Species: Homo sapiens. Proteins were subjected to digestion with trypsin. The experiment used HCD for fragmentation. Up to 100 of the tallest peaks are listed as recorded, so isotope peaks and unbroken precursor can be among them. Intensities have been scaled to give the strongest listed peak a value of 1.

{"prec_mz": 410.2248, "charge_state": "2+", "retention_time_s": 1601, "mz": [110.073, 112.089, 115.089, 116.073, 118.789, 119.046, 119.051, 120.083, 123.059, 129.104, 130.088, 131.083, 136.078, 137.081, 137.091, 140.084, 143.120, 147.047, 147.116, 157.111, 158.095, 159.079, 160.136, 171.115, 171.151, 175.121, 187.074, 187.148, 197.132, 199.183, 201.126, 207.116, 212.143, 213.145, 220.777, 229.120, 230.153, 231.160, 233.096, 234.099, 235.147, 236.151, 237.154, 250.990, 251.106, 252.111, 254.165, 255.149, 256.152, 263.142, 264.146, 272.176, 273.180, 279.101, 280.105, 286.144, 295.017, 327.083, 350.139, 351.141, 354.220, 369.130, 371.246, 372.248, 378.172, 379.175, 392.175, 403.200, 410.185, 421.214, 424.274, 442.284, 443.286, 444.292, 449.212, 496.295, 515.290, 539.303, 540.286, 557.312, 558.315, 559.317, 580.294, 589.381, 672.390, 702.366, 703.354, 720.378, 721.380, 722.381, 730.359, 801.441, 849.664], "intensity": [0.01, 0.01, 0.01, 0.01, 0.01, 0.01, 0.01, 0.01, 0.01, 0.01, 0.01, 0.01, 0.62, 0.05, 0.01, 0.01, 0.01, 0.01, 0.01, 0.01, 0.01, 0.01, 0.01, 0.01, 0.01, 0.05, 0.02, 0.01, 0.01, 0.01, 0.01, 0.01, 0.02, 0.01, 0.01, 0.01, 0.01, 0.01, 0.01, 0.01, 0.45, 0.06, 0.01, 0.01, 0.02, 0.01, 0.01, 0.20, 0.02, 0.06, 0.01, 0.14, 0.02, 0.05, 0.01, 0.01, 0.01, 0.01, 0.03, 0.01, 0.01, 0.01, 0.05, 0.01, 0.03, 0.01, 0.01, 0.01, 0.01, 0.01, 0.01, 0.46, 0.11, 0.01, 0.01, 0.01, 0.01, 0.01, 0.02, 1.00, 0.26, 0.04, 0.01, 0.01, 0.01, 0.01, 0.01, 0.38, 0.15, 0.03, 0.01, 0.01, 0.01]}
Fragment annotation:
ion	m/z
y1+ +R	175.12
y2+ +P	272.18
y3+ +V	371.25
y4+ +A	442.28
y5+ +D	557.31
y6+ +Y	720.38
b2+ +VY	263.14
b3+ +D	378.17
b4+ +A	449.21
y1-H2O+	157.11
y1-NH3+	158.10
y2-H2O+	254.17
y2-NH3+	255.15
y3-NH3+	354.22
y4-H2O+	424.27
y5-H2O+	539.30
y5-NH3+	540.29
y6-H2O+	702.37
y6-NH3+	703.35
a2+	235.15
a4+	421.21
internal-AV-CO	143.12
internal-DA-CO	159.08
internal-AV	171.12
internal-DA	187.07
internal-VP	197.13
internal-YD-CO	251.11
internal-YD	279.10
internal-DAV	286.14
internal-YDA	350.14
R-NH3 immonium	112.09
Y immonium	136.08
Y immonium 13C	137.08
a2+ 13C	236.15
a2+ 13C2	237.15
internal-YD-CO 13C	252.11
y2-NH3+ 13C	256.15
b2+ 13C	264.15
y2+ 13C	273.18
internal-YD 13C	280.11
internal-YDA 13C	351.14
y3+ 13C	372.25
b3+ 13C	379.18
y4+ 13C	443.29
y4+ 13C2	444.29
y5+ 13C	558.32
y5+ 13C2	559.32
y6+ 13C	721.38
y6+ 13C2	722.38
Proposed sequence: VYDAVPR, probability 99%
PTMs: none
Elemental formula: C37H58N10O11
Theoretical neutral mass: 818.4287 Da
Backbone bonds with an ion: 6 of 6
Neutral mass: 818.435 Da